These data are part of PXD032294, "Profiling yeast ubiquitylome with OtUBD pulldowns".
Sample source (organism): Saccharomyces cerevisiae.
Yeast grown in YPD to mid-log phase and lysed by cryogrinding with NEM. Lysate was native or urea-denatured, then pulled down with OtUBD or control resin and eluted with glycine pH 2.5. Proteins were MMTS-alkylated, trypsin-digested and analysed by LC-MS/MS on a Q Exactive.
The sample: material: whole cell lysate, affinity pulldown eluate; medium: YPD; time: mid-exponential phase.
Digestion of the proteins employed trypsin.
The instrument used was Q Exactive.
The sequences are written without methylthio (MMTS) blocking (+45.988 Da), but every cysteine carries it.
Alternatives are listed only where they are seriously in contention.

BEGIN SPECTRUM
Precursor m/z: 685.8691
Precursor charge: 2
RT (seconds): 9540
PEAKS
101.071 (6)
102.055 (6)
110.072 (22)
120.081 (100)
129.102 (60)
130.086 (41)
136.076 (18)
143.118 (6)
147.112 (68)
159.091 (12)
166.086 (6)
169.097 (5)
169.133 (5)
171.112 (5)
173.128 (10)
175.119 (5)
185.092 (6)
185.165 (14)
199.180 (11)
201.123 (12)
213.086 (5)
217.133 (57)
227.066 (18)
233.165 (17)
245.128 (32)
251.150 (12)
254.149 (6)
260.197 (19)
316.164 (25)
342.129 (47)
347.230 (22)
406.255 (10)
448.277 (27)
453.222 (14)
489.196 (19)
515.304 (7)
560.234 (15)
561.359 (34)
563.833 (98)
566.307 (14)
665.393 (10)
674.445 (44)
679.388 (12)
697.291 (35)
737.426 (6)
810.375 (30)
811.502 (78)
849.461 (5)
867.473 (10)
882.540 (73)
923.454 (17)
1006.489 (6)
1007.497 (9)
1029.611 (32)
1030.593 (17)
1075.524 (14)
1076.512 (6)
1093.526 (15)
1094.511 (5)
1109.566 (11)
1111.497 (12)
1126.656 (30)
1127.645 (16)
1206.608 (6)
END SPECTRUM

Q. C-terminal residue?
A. Lysine, symbol K.

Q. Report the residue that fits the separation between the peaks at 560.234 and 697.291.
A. A gap of 137.057 fits histidine (H), residue mass 137.059.

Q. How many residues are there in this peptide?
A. Residue count: 12.

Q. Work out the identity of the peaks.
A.
147.112: y1 +K
260.197: y2 +L
347.230: y3 +S
448.277: y4 +T
561.359: y5 +L
674.445: y6 +L
811.502: y7 +H
406.255: y7(2+)
882.540: y8 +A
1029.611: y9 +F
515.304: y9(2+)
1126.656: y10 +P
563.833: y10(2+)
342.129: b3 +[+42.0106]-SDP
489.196: b4 +F
560.234: b5 +A
697.291: b6 +H
810.375: b7 +L
923.454: b8 +L
129.102: y1-H2O
130.086: y1-NH3
227.066: b2-H2O
453.222: b8-H2O(2+)
1006.489: b9-H2O
1093.526: b10-H2O
1206.608: b11-H2O
102.055: a1
173.128: int(SL-CO)
185.092: int(DP-CO)
201.123: int(SL)
213.086: int(DP)
217.133: int(PF-CO)
245.128: int(PF)
251.150: int(HL)
316.164: int(PFA)
566.307: int(PFAHL)
679.388: int(PFAHLL)
110.072: imm. H
120.081: imm. F

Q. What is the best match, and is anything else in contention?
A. [+42.0106]-SDPFAHLLTSLK
Posterior probability: 0.99

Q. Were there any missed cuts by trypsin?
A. No.

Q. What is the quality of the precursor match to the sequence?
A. The deviation from the calculated m/z of 685.8694 is -0.4 ppm.